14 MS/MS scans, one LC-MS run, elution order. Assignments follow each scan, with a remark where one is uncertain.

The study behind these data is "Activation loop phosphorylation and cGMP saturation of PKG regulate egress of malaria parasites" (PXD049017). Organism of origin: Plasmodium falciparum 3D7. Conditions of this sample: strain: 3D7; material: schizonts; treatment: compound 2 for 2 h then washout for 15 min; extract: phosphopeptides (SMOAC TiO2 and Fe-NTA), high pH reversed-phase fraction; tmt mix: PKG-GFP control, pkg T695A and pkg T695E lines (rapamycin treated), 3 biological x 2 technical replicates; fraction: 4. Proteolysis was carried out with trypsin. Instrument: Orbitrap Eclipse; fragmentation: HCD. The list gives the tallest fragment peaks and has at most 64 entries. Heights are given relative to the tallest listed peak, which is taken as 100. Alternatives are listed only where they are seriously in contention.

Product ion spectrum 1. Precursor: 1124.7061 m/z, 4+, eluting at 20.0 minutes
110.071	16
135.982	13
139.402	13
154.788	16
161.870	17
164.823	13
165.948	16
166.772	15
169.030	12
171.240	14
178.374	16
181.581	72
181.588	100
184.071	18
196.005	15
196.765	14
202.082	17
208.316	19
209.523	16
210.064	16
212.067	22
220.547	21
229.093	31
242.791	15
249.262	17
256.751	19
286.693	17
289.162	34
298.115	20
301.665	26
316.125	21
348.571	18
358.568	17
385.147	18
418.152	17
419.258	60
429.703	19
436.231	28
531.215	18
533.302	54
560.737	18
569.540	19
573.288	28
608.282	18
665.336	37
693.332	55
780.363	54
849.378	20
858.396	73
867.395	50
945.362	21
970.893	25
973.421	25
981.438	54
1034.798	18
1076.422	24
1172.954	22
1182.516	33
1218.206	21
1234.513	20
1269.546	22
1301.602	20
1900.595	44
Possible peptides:
1. [TMTpro]-NNC[Carbamidomethyl]SSNNSSNNNSSSNNNNNNGNNSDNHNNDNGNHFNR 0.90
Labelled peaks: 110.07 (imm(H)), 184.07 (SN-H2O internal), 202.08 (SN internal), 229.09 (NN internal), 289.16 (y2), 298.12 (SNN-H2O internal), 316.13 (SNN internal), 419.26 (b1), 429.70 (y7++), 436.23 (y3), 533.30 (b2), 573.29 (y4), 665.34 (a3), 693.33 (b3), 780.36 (b4), 849.38 (b5-H2O), 858.40 (y7), 867.40 (b5), 973.42 (y8), 981.44 (b6), 1076.42 (y29+++), 1182.52 (b8), 1269.55 (b9)

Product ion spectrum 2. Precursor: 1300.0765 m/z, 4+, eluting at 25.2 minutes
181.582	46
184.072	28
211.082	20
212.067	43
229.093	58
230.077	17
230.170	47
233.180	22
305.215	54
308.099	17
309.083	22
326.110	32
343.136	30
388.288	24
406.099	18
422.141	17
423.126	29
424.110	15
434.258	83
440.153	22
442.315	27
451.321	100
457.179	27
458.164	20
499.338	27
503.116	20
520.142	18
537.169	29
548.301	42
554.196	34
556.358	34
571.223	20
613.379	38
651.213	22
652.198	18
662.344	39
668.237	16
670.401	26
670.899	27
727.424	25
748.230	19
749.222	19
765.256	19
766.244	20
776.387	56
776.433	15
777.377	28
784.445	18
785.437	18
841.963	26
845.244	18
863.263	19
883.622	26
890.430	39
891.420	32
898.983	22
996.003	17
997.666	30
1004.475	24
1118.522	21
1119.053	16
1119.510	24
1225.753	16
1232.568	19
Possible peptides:
1. [TMTpro]-Y[Phospho]NNNNNDNNNNNDNNNNNDNNNNNDNNNNINNNNK[TMTpro]K[TMTpro] 0.60
Labelled peaks: 305.22 (intact tag), 442.32 (y2++), 451.32 (y1), 499.34 (y3++), 556.36 (y4++), 613.38 (y5++), 670.40 (y6++), 670.90 (y6++ iso1), 883.62 (y2), 997.67 (y3), 1225.75 (y5)

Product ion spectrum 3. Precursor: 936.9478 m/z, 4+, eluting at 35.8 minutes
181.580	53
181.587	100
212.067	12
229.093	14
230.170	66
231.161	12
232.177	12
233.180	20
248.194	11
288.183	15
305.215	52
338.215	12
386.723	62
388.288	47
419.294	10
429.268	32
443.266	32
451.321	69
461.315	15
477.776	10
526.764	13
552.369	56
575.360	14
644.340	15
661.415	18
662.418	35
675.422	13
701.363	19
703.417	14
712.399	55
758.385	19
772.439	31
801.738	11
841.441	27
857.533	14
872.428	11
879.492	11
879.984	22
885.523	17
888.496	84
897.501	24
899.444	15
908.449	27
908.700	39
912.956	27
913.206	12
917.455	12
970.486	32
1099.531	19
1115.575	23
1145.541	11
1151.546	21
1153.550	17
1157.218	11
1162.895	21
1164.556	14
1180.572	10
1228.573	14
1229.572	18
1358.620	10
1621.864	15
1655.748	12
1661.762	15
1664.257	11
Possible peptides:
1. [TMTpro]-RNQS[Phospho]ISSNNNNNNNK[TMTpro]EEEEEC[Carbamidomethyl]TK[TMTpro] 0.99
Labelled peaks: 231.16 (b1++), 288.18 (b2++), 305.22 (intact tag), 386.72 (b4-H3PO4++), 443.27 (b5-H3PO4++), 451.32 (y1), 461.32 (b1), 526.76 (b6-H2O++), 552.37 (y2), 575.36 (b2), 644.34 (b9-H3PO4++), 675.42 (a3), 701.36 (b10-H3PO4++), 703.42 (b3), 712.40 (y3), 758.39 (b11-H3PO4++), 772.44 (b4-H3PO4), 841.44 (y4), 872.43 (b13-H3PO4++), 885.52 (b5-H3PO4), 970.49 (y5), 1099.53 (y6), 1180.57 (y14++), 1228.57 (y7), 1229.57 (y7 iso1)

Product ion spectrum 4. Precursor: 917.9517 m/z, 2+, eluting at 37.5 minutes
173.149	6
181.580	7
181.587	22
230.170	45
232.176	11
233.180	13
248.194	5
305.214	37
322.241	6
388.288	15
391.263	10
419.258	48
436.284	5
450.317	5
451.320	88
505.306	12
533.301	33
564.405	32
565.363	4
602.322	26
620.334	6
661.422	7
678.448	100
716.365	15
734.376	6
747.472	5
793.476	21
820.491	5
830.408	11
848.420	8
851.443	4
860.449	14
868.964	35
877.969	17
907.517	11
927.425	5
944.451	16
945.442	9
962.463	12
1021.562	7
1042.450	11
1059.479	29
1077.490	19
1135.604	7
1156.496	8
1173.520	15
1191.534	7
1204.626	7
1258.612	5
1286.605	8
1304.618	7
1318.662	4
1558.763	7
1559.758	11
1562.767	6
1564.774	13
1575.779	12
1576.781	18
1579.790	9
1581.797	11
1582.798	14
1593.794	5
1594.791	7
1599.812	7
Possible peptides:
1. [TMTpro]-NS[Phospho]NNNNNDIK[TMTpro] 0.55
2. [TMTpro]-NS[Phospho]NNNNDNIK[TMTpro] 0.25
3. [TMTpro]-NNS[Phospho]NNNNDIK[TMTpro] 0.20
The peaks leave doubt about the order of one residue pair.
Labelled peaks under the best match: 305.21 (intact tag), 391.26 (a1), 419.26 (b1), 451.32 (y1), 564.41 (y2), 602.32 (b3-H3PO4), 661.42 (y3-H2O), 716.37 (b4-H3PO4), 793.48 (y4), 830.41 (b5-H3PO4), 868.96 (precursor-H3PO4++), 907.52 (y5), 944.45 (b6-H3PO4), 1021.56 (y6), 1135.60 (y7), 1173.52 (b8-H3PO4), 1286.61 (b9-H3PO4), 1318.66 (y9-H3PO4)

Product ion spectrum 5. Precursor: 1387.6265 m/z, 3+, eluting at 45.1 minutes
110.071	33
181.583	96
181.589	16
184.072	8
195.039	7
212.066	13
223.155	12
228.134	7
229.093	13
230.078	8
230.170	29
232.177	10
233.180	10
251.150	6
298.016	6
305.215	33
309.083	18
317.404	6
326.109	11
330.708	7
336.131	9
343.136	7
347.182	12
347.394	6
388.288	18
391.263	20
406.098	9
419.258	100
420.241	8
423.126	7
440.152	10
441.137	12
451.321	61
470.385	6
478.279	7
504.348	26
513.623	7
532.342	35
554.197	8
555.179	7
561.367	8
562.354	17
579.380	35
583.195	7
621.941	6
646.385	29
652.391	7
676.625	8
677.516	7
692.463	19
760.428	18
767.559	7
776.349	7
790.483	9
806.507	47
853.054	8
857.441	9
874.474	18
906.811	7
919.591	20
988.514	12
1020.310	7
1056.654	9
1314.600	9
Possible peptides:
1. [TMTpro]-NINNNNNNDNNNNNDNNNNNNDEC[Carbamidomethyl]HINIQK[TMTpro] 0.90
Labelled peaks: 110.07 (imm(H)), 223.16 (HI-CO internal), 228.13 (IN internal), 229.09 (NN internal), 230.08 (ND internal), 251.15 (HI internal), 305.22 (intact tag), 343.14 (NNN internal), 391.26 (a1), 419.26 (b1), 451.32 (y1), 478.28 (HINI internal), 504.35 (a2), 532.34 (b2), 561.37 (y2-H2O), 562.35 (y2-NH3), 579.38 (y2), 646.39 (b3), 692.46 (y3), 760.43 (b4), 806.51 (y4), 857.44 (b5-NH3), 874.47 (b5), 919.59 (y5), 988.51 (b6), 1056.65 (y6), 1314.60 (b9-NH3)

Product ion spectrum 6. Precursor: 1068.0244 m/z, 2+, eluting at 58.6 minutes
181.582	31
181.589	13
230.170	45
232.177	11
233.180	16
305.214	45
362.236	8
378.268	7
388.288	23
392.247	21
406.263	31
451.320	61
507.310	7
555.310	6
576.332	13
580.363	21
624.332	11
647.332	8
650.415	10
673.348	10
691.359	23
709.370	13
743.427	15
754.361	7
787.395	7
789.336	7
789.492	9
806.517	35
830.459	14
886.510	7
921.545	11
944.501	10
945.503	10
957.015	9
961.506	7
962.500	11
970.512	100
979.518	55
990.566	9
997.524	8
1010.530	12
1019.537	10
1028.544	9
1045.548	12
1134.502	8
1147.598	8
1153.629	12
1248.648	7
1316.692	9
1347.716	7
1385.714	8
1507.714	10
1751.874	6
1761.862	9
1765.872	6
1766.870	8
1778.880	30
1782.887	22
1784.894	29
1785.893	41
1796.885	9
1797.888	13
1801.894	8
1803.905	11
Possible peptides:
1. [TMTpro]-TTS[Phospho]DVTTTNSYEK[TMTpro] 0.60
2. [TMTpro]-TTSDVT[Phospho]TTNSYEK[TMTpro] 0.20
3. [TMTpro]-TTSDVTT[Phospho]TNSYEK[TMTpro] 0.10
These differ only in where the modification sits.
Labelled peaks under the best match: 305.21 (intact tag), 378.27 (a1), 406.26 (b1), 451.32 (y1), 507.31 (b2), 576.33 (b3-H3PO4), 580.36 (y2), 624.33 (y8++), 691.36 (b4-H3PO4), 743.43 (y3), 789.34 (b4), 830.46 (y4), 944.50 (y5), 945.50 (y5 iso1), 1045.55 (y6)

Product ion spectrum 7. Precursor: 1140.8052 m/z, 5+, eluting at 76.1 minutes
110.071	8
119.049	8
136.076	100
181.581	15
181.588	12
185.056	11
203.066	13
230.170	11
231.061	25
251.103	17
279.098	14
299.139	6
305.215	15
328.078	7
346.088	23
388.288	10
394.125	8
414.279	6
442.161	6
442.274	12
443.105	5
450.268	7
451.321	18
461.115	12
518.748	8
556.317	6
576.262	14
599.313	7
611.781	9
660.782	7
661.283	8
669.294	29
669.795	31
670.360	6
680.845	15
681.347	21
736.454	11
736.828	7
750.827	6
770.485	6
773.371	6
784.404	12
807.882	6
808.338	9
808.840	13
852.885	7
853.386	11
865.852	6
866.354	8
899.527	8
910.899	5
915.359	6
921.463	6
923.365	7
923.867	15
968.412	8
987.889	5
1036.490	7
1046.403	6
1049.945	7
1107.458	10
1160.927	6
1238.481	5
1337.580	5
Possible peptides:
1. [TMTpro]-HNNNHDDADYDDDEDDDDDDDDAYYDYDDC[Carbamidomethyl]S[Phospho]DYS[Phospho]NDEYRK[TMTpro] 0.35
2. [TMTpro]-HNNNHDDADYDDDEDDDDDDDDAYYDY[Phospho]DDC[Carbamidomethyl]SDYS[Phospho]NDEYRK[TMTpro] 0.20
3. [TMTpro]-HNNNHDDADYDDDEDDDDDDDDAYY[Phospho]DYDDC[Carbamidomethyl]SDYS[Phospho]NDEYRK[TMTpro] 0.15
4. [TMTpro]-HNNNHDDADYDDDEDDDDDDDDAY[Phospho]YDYDDC[Carbamidomethyl]SDYS[Phospho]NDEYRK[TMTpro] 0.15
These differ only in where the modification sits.
Labelled peaks under the best match: 110.07 (imm(H)), 136.08 (imm(Y)), 203.07 (DD-CO internal), 231.06 (DD internal), 251.10 (DY-CO internal), 279.10 (DY internal), 305.22 (intact tag), 346.09 (DDD internal), 394.13 (DYD internal), 414.28 (a1), 442.16 (YYD internal), 442.27 (b1), 450.27 (y4++), 451.32 (y1), 461.12 (DDDD internal), 518.75 (b6++), 556.32 (b2), 576.26 (b7++), 599.31 (y7-H3PO4++), 611.78 (b8++), 660.78 (b9-NH3++), 661.28 (b9-NH3++ iso1), 669.29 (b9++), 669.80 (b9++ iso1), 670.36 (b3), 680.85 (y8-H3PO4++), 681.35 (y8-H3PO4++ iso1), 750.83 (b10++), 770.49 (y3), 784.40 (b4), 808.34 (b11++), 808.84 (b11++ iso1), 865.85 (b12++), 866.35 (b12++ iso1), 899.53 (y4), 921.46 (b5), 923.37 (b13++), 987.89 (b14++), 1036.49 (b6), 1337.58 (b9)

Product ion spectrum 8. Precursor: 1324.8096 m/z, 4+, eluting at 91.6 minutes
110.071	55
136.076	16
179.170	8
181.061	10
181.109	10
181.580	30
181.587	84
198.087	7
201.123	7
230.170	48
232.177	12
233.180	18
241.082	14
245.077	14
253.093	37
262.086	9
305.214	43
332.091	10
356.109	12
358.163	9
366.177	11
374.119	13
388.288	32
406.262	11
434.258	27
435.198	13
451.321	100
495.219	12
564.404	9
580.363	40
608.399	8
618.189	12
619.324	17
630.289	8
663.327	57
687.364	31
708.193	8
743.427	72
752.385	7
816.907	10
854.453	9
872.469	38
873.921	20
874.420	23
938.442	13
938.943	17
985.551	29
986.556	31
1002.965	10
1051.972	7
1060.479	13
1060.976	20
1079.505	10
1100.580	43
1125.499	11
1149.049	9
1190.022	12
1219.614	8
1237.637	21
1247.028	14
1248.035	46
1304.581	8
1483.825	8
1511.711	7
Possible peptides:
1. [TMTpro]-ENDK[TMTpro]YDEEDEEDEEDIEEDNM[Oxidation]NYM[Oxidation]DS[Phospho]IHDLEYEK[TMTpro] 0.55
2. [TMTpro]-ENDK[TMTpro]YDEEDEEDEEDIEEDNM[Oxidation]NY[Phospho]M[Oxidation]DSIHDLEYEK[TMTpro] 0.30
These differ only in where the modification sits.
Labelled peaks under the best match: 110.07 (imm(H)), 136.08 (imm(Y)), 245.08 (DE internal), 253.09 (HD internal), 262.09 (NM[Oxidation] internal), 305.21 (intact tag), 356.11 (DEE-H2O internal), 358.16 (EDI internal), 366.18 (IHD internal), 374.12 (DEE internal), 406.26 (a1), 434.26 (b1), 451.32 (y1), 495.22 (HDLE internal), 580.36 (y2), 619.32 (y7++), 663.33 (b3), 687.36 (b6++), 743.43 (y3), 854.45 (y4-H2O), 872.47 (y4), 873.92 (b9++), 874.42 (b9++ iso1), 938.44 (b10++), 938.94 (b10++ iso1), 985.55 (y5), 986.56 (y5 iso1), 1002.97 (b11++), 1051.97 (b12-NH3++), 1060.48 (b12++), 1060.98 (b12++ iso1), 1100.58 (y6), 1237.64 (y7), 1247.03 (b15++)

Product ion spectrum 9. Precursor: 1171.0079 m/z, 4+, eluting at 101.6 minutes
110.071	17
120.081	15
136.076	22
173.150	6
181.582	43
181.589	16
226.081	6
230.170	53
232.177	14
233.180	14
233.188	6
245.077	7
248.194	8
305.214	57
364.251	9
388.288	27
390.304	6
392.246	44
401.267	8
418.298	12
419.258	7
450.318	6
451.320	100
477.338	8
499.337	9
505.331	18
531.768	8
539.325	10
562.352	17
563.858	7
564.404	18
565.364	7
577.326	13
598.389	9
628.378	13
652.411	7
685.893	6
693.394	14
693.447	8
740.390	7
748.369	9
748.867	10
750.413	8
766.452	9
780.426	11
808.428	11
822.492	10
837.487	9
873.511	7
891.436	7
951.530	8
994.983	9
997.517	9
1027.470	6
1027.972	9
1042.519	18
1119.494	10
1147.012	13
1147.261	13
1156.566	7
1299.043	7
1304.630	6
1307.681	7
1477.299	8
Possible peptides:
1. [TMTpro]-SIGMSFDNFYEGREDS[Phospho]DDEDEEDDEDEENK[TMTpro]K[TMTpro] 0.70
2. [TMTpro]-SIGMSFDNFY[Phospho]EGREDSDDEDEEDDEDEENK[TMTpro]K[TMTpro] 0.20
These differ only in where the modification sits.
Labelled peaks under the best match: 120.08 (imm(F)), 136.08 (imm(Y)), 305.21 (intact tag), 364.25 (a1), 392.25 (b1), 419.26 (y5+++), 451.32 (y1), 477.34 (a2), 499.34 (y3++), 505.33 (b2), 562.35 (b3), 563.86 (y4++), 628.38 (y5++), 685.89 (y6++), 693.39 (b4), 750.41 (y7++), 780.43 (b5), 1042.52 (b7), 1156.57 (b8)

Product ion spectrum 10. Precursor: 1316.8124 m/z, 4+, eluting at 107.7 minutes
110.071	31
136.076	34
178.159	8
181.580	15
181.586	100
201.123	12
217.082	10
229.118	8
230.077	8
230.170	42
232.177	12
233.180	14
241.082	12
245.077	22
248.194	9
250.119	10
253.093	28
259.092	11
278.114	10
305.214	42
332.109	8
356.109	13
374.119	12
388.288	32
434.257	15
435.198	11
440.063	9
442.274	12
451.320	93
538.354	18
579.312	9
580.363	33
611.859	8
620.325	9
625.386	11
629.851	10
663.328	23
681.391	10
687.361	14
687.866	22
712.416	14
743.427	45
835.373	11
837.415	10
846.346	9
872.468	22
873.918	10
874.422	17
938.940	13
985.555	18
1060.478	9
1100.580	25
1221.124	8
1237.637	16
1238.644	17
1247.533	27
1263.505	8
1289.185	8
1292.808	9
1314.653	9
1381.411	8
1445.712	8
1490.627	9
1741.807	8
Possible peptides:
1. [TMTpro]-ENDK[TMTpro]YDEEDEEDEEDIEEDNMNYMDS[Phospho]IHDLEYEK[TMTpro] 0.50
2. [TMTpro]-ENDK[TMTpro]YDEEDEEDEEDIEEDNMNY[Phospho]MDSIHDLEYEK[TMTpro] 0.40
These differ only in where the modification sits.
Labelled peaks under the best match: 110.07 (imm(H)), 136.08 (imm(Y)), 305.21 (intact tag), 356.11 (DEE-H2O internal), 374.12 (DEE internal), 434.26 (b1), 451.32 (y1), 580.36 (y2), 629.85 (b5++), 663.33 (b3), 687.36 (b6++), 687.87 (b6++ iso1), 743.43 (y3), 872.47 (y4), 873.92 (b9++), 874.42 (b9++ iso1), 985.56 (y5), 1060.48 (b12++), 1100.58 (y6), 1237.64 (y7), 1238.64 (y7 iso1)

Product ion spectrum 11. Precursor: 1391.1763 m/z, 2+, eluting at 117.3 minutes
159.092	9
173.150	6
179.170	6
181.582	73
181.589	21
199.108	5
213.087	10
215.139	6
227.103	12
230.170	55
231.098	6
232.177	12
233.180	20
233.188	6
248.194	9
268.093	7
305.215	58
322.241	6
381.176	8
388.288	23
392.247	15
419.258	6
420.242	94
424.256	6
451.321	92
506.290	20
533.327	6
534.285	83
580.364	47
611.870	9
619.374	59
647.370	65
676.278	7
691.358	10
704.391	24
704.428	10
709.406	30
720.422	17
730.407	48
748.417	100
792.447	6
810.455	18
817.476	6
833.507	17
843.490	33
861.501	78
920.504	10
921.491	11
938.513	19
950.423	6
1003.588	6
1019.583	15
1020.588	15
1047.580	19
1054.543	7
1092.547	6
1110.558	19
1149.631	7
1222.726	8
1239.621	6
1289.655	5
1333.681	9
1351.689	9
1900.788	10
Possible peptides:
1. [TMTpro]-DNLTLWT[Phospho]SDLQGDQTEEK[TMTpro] 0.50
2. [TMTpro]-DNLTLWTS[Phospho]DLQGDQTEEK[TMTpro] 0.50
These differ only in where the modification sits.
Labelled peaks under the best match: 159.09 (imm(W)), 213.09 (TE-H2O internal), 215.14 (LT internal), 231.10 (TE internal), 305.22 (intact tag), 392.25 (a1), 420.24 (b1), 451.32 (y1), 506.29 (a2), 534.29 (b2), 580.36 (y2), 619.37 (a3), 647.37 (b3), 709.41 (y3), 720.42 (a4), 730.41 (b4-H2O), 748.42 (b4), 792.45 (y4-H2O), 810.46 (y4), 833.51 (a5), 843.49 (b5-H2O), 861.50 (b5), 920.50 (y5-H2O), 921.49 (y5-NH3), 938.51 (y5), 1019.58 (a6), 1020.59 (a6 iso1), 1047.58 (b6), 1092.55 (y7-H2O), 1110.56 (y7)

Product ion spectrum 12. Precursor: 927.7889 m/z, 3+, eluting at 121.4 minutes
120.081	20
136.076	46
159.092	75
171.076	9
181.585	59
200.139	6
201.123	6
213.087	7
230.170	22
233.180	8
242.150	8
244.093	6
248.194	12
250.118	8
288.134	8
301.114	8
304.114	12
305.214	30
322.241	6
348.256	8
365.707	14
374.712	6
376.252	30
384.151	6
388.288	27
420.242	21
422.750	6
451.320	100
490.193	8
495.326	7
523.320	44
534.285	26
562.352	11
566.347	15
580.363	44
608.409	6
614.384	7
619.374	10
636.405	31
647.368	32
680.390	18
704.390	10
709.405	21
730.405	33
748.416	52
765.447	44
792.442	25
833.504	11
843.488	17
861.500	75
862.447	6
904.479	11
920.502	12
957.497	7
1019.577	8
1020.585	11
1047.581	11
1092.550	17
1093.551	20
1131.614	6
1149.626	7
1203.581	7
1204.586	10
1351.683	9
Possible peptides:
1. [TMTpro]-DNLTLWTSDLQGDQT[Phospho]EEK[TMTpro] 0.98
Labelled peaks: 159.09 (imm(W)), 242.15 (LQ internal), 244.09 (DQ internal), 288.13 (WT internal), 301.11 (QGD internal), 304.11 (TSD internal), 305.21 (intact tag), 420.24 (b1), 451.32 (y1), 490.19 (WTSD internal), 534.29 (b2), 562.35 (y2-H2O), 580.36 (y2), 619.37 (a3), 647.37 (b3), 709.41 (y3), 730.41 (b4-H2O), 748.42 (b4), 792.44 (y4-H3PO4), 833.50 (a5), 843.49 (b5-H2O), 861.50 (b5), 920.50 (y5-H3PO4), 1047.58 (b6), 1092.55 (y7-H3PO4), 1093.55 (y7-H3PO4 iso1)

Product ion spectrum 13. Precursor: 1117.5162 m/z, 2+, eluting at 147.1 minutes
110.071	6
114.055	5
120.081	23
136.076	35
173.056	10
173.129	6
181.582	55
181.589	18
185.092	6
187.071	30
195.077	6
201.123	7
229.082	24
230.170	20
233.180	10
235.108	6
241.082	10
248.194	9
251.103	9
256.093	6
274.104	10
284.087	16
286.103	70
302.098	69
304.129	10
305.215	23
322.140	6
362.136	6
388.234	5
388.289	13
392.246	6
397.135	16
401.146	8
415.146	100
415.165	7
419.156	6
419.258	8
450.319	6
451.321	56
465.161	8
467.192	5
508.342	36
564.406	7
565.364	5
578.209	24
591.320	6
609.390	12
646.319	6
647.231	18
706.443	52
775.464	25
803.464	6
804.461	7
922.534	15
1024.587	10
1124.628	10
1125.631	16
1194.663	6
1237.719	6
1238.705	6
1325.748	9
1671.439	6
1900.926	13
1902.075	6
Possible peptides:
1. [Acetyl]-ADGEYSFSLTTFS[Phospho]PTGK[TMTpro] 0.99
Labelled peaks: 114.06 (b1), 120.08 (imm(F)), 136.08 (imm(Y)), 173.06 (DG internal), 173.13 (SL-CO internal), 187.07 (GE internal), 201.12 (SL internal), 229.08 (b2), 235.11 (SF internal), 251.10 (YS internal), 284.09 (DGE-H2O internal), 286.10 (b3), 302.10 (DGE internal), 304.13 (SFS-H2O internal), 305.22 (intact tag), 322.14 (SFS internal), 397.14 (b4-H2O), 415.15 (b4), 451.32 (y1), 465.16 (DGEY internal), 508.34 (y2), 578.21 (b5), 609.39 (y3), 647.23 (b6-H2O), 706.44 (y4), 775.46 (y5-H3PO4), 922.53 (y6-H3PO4), 1124.63 (y8-H3PO4), 1237.72 (y9-H3PO4)

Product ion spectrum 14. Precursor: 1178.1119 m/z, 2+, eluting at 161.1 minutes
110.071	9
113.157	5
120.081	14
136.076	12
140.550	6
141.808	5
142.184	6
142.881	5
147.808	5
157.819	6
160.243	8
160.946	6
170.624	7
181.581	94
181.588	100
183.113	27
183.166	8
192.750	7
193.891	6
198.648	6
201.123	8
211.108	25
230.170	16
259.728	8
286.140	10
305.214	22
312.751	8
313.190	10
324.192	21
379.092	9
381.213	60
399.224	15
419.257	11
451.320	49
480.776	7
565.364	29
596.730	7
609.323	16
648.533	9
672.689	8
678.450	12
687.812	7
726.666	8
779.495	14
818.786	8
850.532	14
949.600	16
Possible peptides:
1. [Acetyl]-S[Phospho]VLGIDIGNDNSVVATINK[TMTpro] 0.95
Labelled peaks: 211.11 (b2-H3PO4), 286.14 (GID internal), 305.21 (intact tag), 324.19 (b3-H3PO4), 381.21 (b4-H3PO4), 399.22 (LGID internal), 451.32 (y1), 565.36 (y2), 609.32 (b6-H3PO4), 678.45 (y3), 779.50 (y4), 850.53 (y5), 949.60 (y6)